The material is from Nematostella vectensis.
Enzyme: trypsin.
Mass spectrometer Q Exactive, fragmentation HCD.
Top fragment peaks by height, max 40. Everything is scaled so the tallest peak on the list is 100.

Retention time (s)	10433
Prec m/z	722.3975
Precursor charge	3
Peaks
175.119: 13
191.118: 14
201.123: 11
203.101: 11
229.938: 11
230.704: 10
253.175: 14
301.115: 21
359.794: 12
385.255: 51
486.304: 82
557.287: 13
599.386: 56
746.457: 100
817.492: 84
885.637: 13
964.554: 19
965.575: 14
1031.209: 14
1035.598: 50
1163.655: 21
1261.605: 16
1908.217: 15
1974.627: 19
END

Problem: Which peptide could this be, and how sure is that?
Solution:
#1 ANDYLNVVLQAFAFITPIR (secure, 99%)

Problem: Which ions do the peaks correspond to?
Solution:
- y1, 175.12
- y3, 385.26
- y4, 486.30
- y5, 599.39
- y6, 746.46
- y7, 817.49
- y8, 964.55
- y9, 1035.60
- y10, 1163.66
- b3, 301.12